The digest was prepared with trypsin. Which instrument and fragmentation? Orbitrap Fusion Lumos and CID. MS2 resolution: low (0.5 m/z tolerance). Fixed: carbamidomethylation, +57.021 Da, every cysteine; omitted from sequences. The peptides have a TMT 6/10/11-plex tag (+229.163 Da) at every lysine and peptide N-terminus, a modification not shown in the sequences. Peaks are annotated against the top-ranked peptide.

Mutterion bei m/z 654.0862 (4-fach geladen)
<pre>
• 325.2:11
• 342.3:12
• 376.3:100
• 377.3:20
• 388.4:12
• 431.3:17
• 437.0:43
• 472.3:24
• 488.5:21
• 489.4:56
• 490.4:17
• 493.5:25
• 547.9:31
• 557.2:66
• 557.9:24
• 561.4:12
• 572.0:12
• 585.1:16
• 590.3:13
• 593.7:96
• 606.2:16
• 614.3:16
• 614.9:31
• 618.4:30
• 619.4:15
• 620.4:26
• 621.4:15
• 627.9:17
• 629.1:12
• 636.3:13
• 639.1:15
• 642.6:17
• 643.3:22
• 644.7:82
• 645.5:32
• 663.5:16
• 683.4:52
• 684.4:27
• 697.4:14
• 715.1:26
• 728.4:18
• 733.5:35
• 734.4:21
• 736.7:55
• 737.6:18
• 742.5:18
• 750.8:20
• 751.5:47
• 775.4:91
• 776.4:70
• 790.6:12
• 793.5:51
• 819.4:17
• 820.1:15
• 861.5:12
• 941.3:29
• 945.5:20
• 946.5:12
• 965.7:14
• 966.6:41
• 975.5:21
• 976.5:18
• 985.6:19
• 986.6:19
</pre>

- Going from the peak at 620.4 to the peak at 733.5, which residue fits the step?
  The residue matching the gap of 113.1 is leucine or isoleucine (L/I), residue mass 113.1.

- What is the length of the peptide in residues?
  The peptide has 21 residues.

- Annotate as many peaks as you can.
  472.3: y4 | 557.2: y10 2+ or b13 3+ | 620.4: b4 | 639.1: b9 2+ | 644.7: b15 3+ | 683.4: y6 | 684.4: y6 isotope | 733.5: b5 | 734.4: b5 isotope | 750.8: b11 2+ | 790.6: b6 or b12-H2O 2+ | 819.4: y14 2+ | 941.3: y16 2+ | 945.5: y8 | 946.5: y8 isotope

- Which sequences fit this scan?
  1) GFSVIGWYHSHPAFDPNPSLR (confidence 0.99)

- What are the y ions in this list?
  y4, y6, y8, y14 and y16.